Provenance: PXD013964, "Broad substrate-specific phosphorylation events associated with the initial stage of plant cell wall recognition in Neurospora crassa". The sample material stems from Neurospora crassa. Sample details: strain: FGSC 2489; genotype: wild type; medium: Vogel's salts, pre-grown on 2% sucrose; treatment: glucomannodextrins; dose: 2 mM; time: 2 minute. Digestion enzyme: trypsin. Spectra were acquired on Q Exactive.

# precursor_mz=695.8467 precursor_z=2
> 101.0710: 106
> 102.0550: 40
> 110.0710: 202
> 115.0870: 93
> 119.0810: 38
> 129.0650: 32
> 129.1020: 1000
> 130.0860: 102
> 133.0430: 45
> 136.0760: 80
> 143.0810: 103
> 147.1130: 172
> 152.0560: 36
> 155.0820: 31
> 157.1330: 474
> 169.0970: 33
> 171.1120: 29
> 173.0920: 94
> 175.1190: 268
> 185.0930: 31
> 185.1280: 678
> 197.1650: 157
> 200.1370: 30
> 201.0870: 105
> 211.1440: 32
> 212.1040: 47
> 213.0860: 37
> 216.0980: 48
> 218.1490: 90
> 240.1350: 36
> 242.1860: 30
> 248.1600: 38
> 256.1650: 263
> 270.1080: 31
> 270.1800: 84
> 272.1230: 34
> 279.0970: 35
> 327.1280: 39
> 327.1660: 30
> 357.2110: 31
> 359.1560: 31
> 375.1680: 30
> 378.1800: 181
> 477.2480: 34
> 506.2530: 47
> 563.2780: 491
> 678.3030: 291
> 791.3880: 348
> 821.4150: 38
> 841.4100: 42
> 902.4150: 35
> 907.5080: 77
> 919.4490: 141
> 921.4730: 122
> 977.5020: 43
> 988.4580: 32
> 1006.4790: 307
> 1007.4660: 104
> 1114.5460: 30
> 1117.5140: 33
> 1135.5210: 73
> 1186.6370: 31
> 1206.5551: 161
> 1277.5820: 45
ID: IAAESQLDGTTER (confidence 0.99)
Molecular formula: C56H95N17O24 | Calculated mass: 1389.6736 Da | Precursor mass error: +3.8 ppm | Share of listed intensity explained: 57% | Backbone bonds with an ion: 10 of 12 | From protein: N-acetyltransferase B complex non catalytic subunit (NCU02218, Q7S4H5) | Observed mass: 1389.679 Da | Order taken from the database: T10-E12
Ion assignments: 175.1190 is y1 | 506.2530 is y4 | 563.2780 is y5 | 678.3030 is y6 | 791.3880 is y7 | 919.4490 is y8 | 1006.4790 is y9 | 1135.5210 is y10 | 1206.5551 is y11 | 1277.5820 is y12 | 185.1280 is b2 | 256.1650 is b3 | 902.4150 is y8-NH3 | 988.4580 is y9-H2O | 1117.5140 is y10-H2O | 157.1330 is a2 | 115.0870 is int AA-CO | 143.0810 is int AA | 173.0920 is int AE-CO | 201.0870 is int AE | 216.0980 is int SQ | 272.1230 is int AAE | 359.1560 is int AAES | 101.0710 is imm(Q) | 102.0550 is imm(E)